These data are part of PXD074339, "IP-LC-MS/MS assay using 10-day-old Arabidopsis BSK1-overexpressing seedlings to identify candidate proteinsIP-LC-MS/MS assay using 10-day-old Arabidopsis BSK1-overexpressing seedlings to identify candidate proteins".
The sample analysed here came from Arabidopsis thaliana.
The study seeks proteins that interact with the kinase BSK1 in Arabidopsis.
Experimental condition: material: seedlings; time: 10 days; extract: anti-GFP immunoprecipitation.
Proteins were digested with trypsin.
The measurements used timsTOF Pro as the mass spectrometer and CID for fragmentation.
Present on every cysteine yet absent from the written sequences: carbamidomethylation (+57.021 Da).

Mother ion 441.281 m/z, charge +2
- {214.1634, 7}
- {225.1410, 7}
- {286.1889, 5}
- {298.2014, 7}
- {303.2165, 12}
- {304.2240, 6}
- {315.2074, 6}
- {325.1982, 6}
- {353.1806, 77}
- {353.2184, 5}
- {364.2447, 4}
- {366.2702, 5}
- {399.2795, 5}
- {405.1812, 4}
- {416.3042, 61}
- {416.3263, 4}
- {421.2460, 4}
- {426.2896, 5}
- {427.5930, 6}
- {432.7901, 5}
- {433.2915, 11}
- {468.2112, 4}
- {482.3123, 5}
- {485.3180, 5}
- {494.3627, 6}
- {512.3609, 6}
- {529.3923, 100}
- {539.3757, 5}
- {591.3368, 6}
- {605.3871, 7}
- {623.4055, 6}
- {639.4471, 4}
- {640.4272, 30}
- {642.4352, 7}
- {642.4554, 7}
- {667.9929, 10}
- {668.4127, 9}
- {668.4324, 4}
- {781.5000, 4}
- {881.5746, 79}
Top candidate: [Gln->pyro-Glu]-QLQLLKR
Confidence: 0.80
Also possible: other (confidence 0.20)
Precursor neutral mass: 880.547 Da
Peak assignments:
- {214.1634, 7} (n/a)
- {225.1410, 7} (n/a)
- {286.1889, 5} (y2-NH3)
- {298.2014, 7} (n/a)
- {303.2165, 12} (y2)
- {304.2240, 6} (n/a)
- {315.2074, 6} (n/a)
- {325.1982, 6} (n/a)
- {353.1806, 77} (b3)
- {353.2184, 5} (n/a)
- {364.2447, 4} (n/a)
- {366.2702, 5} (n/a)
- {399.2795, 5} (n/a)
- {405.1812, 4} (n/a)
- {416.3042, 61} (y3)
- {416.3263, 4} (n/a)
- {421.2460, 4} (n/a)
- {426.2896, 5} (n/a)
- {427.5930, 6} (n/a)
- {432.7901, 5} (n/a)
- {433.2915, 11} (n/a)
- {468.2112, 4} (n/a)
- {482.3123, 5} (n/a)
- {485.3180, 5} (n/a)
- {494.3627, 6} (n/a)
- {512.3609, 6} (y4-NH3)
- {529.3923, 100} (y4)
- {539.3757, 5} (n/a)
- {591.3368, 6} (n/a)
- {605.3871, 7} (n/a)
- {623.4055, 6} (n/a)
- {639.4471, 4} (n/a)
- {640.4272, 30} (n/a)
- {642.4352, 7} (n/a)
- {642.4554, 7} (n/a)
- {667.9929, 10} (n/a)
- {668.4127, 9} (n/a)
- {668.4324, 4} (n/a)
- {781.5000, 4} (n/a)
- {881.5746, 79} (n/a)